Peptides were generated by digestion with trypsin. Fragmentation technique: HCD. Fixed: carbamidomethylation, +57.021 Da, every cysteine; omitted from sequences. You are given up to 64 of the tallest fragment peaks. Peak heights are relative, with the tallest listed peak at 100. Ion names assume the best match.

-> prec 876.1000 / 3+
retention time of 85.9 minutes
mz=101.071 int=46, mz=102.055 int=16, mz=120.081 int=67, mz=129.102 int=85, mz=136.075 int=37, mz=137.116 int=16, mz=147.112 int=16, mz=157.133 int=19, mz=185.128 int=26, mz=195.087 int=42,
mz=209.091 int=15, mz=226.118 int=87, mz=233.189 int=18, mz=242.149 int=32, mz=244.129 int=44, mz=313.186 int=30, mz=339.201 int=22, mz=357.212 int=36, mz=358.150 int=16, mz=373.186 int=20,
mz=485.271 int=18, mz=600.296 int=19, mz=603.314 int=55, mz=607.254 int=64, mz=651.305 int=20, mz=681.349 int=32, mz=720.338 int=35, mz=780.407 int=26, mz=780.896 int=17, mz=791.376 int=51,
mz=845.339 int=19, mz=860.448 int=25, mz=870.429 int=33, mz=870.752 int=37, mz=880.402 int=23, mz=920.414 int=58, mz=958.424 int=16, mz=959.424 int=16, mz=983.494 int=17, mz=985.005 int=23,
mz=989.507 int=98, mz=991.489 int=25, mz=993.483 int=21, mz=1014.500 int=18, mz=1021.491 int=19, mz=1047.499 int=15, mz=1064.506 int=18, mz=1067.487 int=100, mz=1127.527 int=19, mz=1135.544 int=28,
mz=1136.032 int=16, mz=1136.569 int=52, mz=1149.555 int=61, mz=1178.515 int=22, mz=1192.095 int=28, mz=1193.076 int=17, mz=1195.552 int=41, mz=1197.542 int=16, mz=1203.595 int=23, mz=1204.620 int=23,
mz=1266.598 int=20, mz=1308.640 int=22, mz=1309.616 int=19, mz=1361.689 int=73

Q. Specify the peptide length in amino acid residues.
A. 22 residues long.

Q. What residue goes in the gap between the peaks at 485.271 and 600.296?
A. Gap 115.025: aspartate (D), residue mass 115.027.

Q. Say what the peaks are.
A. 147.112 (y(1) +K), 607.254 (y(5)), 720.338 (y(6) +I), 791.376 (y(7) +A), 920.414 (y(8) +E), 1067.487 (y(9) +F), 1195.552 (y(10) +Q), 1308.640 (y(11) +L), 1135.544 (y(19)++), 1192.095 (y(20)++ +I), 244.129 (b(2) +DK), 357.212 (b(3) +I), 485.271 (b(4) +Q), 600.296 (b(5) +D), 860.448 (b(7) +FL), 780.407 (b(13)++), 129.102 (y(1)-H2O), 1178.515 (y(10)-NH3), 226.118 (b(2)-H2O), 339.201 (b(3)-H2O), 870.429 (precursor-NH3+++), 157.133 (internal-AI-CO), 185.128 (internal-AI), 242.149 (internal-IQ), 101.071 (imm. Q), 102.055 (imm. E), 120.081 (imm. F)

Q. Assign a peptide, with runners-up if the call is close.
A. {"DKIQDFLKDSQLQFEAISDEEK": "high, 99%"}

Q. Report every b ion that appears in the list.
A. b2, b3, b4, b5, b7 and b13.

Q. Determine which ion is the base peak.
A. The annotation at m/z 1067.487 is y(9), which stands for the last 9 residues (FEAISDEEK), charge 1+.